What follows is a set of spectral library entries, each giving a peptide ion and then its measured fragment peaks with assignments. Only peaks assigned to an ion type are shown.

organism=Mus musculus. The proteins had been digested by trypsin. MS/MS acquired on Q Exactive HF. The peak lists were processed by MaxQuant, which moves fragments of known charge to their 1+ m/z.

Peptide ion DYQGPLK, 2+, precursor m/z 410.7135
147.113		17.9 (y1)
155.081		5.8 (internal-GP)
183.149		2.0 (internal-PL-28)
211.144		1.4 (internal-PL)
251.103		100.0 (a2)
260.197		3.5 (y2)
261.086		2.7 (b2-18)
268.165		2.3 (internal-GPL)
279.098		7.9 (b2)
283.140		1.2 (internal-QGP)
357.249		10.5 (y3)
396.224		2.3 (internal-QGPL)
414.271		45.1 (y4)
525.303		48.2 (y5-17)
542.330		23.2 (y5)
ID confidence: 99%

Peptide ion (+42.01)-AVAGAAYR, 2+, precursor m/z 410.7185
143.082		10.6 (internal-AA)
143.118		4.9 (internal-VA-28)
158.092		4.6 (y1-17)
171.113		6.3 (internal-VA)
175.119		17.1 (y1)
185.128		1.0 (a2)
200.103		5.8 (internal-AGA)
213.124		42.3 (b2)
228.134		4.1 (internal-VAG)
271.140		2.3 (internal-AGAA)
284.161		8.2 (b3)
321.156		8.6 (y2-17)
338.182		3.8 (y2)
341.182		4.6 (b4)
392.193		1.9 (y3-17)
480.256		11.2 (y4)
520.252		1.6 (y5-17)
537.278		100.0 (y5)
608.316		96.3 (y6)
707.383		5.9 (y7)
ID confidence: 99%

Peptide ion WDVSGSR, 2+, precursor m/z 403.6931
158.092		4.7 (y1-17)
159.092		48.8 (imm W)
175.119		13.0 (y1)
187.108		4.4 (internal-VS)
245.124		4.0 (y2-17)
274.118		1.1 (a2)
302.113		16.8 (b2)
302.146		3.6 (y3-17)
319.172		11.6 (y3)
389.178		4.9 (y4-17)
406.204		65.1 (y4)
487.263		4.1 (y5-18)
488.244		1.4 (y5-17)
505.273		77.1 (y5)
602.289		3.9 (y6-18)
603.270		1.8 (y6-17)
620.300		100.0 (y6)
ID confidence: 99%

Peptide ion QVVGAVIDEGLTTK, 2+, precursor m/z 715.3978
147.113		8.2 (y1)
157.097		4.9 (internal-VG)
187.144		1.2 (internal-LT-28)
197.128		1.3 (internal-LT-18)
200.139		66.2 (a2)
210.124		23.4 (b2-18)
211.108		4.7 (b2-17)
215.139		2.7 (internal-LT)
228.134		51.5 (b2)
248.161		7.8 (y2)
299.208		4.4 (a3)
302.098		3.8 (internal-DEG)
309.192		12.8 (b3-18)
310.176		13.1 (b3-17)
327.203		20.9 (b3)
331.198		2.3 (y3-18)
341.219		1.9 (internal-GAVI)
349.208		13.2 (y3)
366.214		4.4 (b4-18)
367.198		36.6 (b4-17)
427.267		2.1 (a5)
437.251		6.3 (b5-18)
438.234		27.2 (b5-17)
455.263		4.9 (b5)
462.292		3.2 (y4)
519.314		16.4 (y5)
536.319		3.5 (b6-18)
537.303		5.4 (b6-17)
552.304		6.0 (y11^2)
648.357		23.6 (y6)
763.383		39.2 (y7)
858.458		2.1 (y8-18)
876.468		63.6 (y8)
950.495		3.3 (b10-18)
975.537		44.3 (y9)
1046.575		17.0 (y10)
1063.581		2.7 (b11-18)
1103.596		82.7 (y11)
1184.655		1.9 (y12-18)
1202.663		100.0 (y12)
ID confidence: 99%